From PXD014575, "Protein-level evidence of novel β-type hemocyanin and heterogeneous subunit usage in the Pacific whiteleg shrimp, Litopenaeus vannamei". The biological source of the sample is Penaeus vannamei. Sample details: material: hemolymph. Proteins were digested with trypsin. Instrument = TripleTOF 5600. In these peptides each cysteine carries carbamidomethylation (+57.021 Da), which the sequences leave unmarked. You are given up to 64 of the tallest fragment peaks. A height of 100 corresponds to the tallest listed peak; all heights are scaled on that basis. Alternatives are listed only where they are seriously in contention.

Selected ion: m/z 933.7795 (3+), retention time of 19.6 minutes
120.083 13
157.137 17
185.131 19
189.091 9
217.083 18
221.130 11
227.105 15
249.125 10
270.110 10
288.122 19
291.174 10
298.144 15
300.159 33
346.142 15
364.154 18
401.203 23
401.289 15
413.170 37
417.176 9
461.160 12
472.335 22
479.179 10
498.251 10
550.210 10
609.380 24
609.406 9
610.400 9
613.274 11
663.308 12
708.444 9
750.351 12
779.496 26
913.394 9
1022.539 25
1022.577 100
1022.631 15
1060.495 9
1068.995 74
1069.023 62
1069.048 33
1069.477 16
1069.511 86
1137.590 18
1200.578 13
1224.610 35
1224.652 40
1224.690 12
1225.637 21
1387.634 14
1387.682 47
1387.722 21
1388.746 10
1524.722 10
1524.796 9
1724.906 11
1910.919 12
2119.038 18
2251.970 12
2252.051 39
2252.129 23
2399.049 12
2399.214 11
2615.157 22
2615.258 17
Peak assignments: y3+ = 401.289; y5+ = 609.380; y6+ = 708.444; y7+ = 779.496; y10+ = 1022.577; y11+ = 1137.590; y12+ = 1224.652; y13+ = 1387.682; y18+ = 1910.919; y20++ = 1069.023; y21+ = 2252.051; y24+ = 2615.157; b2+ = 185.131; b3+ = 300.159; b4+ = 401.203; b6+ = 663.308; b23+ = 2399.049; y20-H2O+ = 2119.038; y20-NH3++ = 1060.495; DT internal = 217.083; TF-CO internal = 221.130; PE internal = 227.105; TF internal = 249.125; ADT-H2O internal = 270.110; ADT internal = 288.122; DTF-H2O internal = 346.142; DTF internal = 364.154; DPEA internal = 413.170; DTFD internal = 479.179; immonium F = 120.083
Top hit: IADTFDPEADLSHYSDGGEAVHALIR (99%)
Mods: none | Calculated mass: 2798.3148 Da | Precursor error: +0.7 ppm | Share of listed intensity explained: 53% | Backbone bonds with an ion: 14 of 25 | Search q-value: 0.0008 | From protein: Hemocyanin (C7M84_018725, A0A3R7P7W3) | Organism: Penaeus vannamei